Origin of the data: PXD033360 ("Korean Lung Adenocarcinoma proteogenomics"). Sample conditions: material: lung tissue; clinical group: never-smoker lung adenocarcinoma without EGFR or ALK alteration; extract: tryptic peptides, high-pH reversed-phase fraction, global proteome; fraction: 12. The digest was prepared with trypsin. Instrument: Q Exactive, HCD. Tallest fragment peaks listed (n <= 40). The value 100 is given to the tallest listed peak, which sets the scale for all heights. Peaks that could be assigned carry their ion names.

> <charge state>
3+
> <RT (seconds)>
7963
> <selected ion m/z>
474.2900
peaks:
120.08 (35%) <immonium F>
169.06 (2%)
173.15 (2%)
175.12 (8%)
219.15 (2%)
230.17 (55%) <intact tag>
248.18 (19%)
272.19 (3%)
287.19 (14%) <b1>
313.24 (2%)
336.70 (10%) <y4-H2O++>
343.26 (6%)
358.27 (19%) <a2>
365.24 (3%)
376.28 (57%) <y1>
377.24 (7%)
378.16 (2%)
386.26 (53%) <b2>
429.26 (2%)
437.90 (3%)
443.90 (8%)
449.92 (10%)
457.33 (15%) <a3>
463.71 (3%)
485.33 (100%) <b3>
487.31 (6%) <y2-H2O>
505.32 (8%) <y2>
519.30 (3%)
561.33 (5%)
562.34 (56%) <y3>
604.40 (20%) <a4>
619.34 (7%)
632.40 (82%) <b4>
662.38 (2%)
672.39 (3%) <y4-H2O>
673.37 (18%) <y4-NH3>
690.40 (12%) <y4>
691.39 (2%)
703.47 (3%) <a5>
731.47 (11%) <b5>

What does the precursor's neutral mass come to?
Computed: 1419.848 Da. Method: (m/z − 1.00728) × 3.

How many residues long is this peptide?
Length: 9 residues.

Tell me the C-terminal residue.
K, that is, lysine.

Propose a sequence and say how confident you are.
  (+229.16)-GVVFVQGEK(+229.16)	firm

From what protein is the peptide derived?
Tuftelin-interacting protein 11 (TFIP11, Q9UBB9), residues 814 to 822.